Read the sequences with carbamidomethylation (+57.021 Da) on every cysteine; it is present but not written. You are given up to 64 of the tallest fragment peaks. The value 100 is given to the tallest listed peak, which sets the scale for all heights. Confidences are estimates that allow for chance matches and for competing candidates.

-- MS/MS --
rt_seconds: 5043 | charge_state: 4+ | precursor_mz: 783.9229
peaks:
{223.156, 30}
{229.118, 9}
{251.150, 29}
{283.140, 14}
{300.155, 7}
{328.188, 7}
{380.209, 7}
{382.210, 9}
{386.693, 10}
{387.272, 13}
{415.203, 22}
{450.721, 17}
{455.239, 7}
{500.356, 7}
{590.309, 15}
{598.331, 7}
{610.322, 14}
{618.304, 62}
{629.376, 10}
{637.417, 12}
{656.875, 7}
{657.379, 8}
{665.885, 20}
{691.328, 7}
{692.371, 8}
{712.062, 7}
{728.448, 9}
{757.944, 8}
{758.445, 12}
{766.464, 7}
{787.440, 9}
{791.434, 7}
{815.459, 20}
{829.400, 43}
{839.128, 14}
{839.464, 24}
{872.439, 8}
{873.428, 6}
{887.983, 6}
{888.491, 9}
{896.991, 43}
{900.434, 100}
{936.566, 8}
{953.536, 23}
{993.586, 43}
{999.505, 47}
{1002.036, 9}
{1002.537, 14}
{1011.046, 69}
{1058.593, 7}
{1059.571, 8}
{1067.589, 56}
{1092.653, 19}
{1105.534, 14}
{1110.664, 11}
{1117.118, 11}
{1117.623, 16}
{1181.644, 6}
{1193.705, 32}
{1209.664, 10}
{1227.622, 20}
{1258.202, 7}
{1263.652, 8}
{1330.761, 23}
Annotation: {"y3": 387.27, "y4": 500.36, "y5": 637.42, "y6": 766.46, "y8": 936.57, "y9": 993.59, "y10": 1092.65, "y11": 1193.71, "y12": 1330.76, "y12 2+": 665.89, "y14 2+": 757.94, "y15 2+": 815.46, "y16 2+": 896.99, "y16 3+": 598.33, "y17 2+": 953.54, "y18 2+": 1011.05, "y19 2+": 1067.59, "y19 3+": 712.06, "y20 2+": 1117.12, "y23 2+": 1209.66, "y24 3+": 839.13, "b2": 251.15, "b4": 455.24, "b5": 618.30, "b7 2+": 386.69, "b8": 829.40, "b8 2+": 415.20, "b9": 900.43, "b9 2+": 450.72, "b10": 999.51, "b12": 1227.62, "y12-H2O 2+": 656.88, "y16-H2O 2+": 887.98, "y18-H2O 2+": 1002.04, "y18-NH3 2+": 1002.54, "b3-H2O": 380.21, "a2": 223.16, "a5": 590.31, "a9": 872.44, "LD internal": 229.12, "PGGA internal": 283.14, "DAL internal": 300.16, "VLD internal": 328.19, "PGGAV internal": 382.21, "y12-H2O 2+ M+1": 657.38, "y14 2+ M+1": 758.45, "y24 3+ M+1": 839.46, "a9 M+1": 873.43, "y16-H2O 2+ M+1": 888.49, "y20 2+ M+1": 1117.62}
First choice: HIFGYPGGAVLDIYDALHTVGGIEHILVR, 99%
Chemical formula: C146H222N38O39 | Calculated mass: 3131.6556 Da | Matched intensity: 89% | Cleavages seen: 22 of 28 | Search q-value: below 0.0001 | Species: Photorhabdus laumondii | Order not fixed by the main ion series: H1-I2, F3-G4, A16-L17, G22-I23, L27-R29

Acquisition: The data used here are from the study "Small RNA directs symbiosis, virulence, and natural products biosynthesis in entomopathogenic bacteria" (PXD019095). This one is from Photorhabdus laumondii. The peptides result from digestion with trypsin. Instrument | Q Exactive.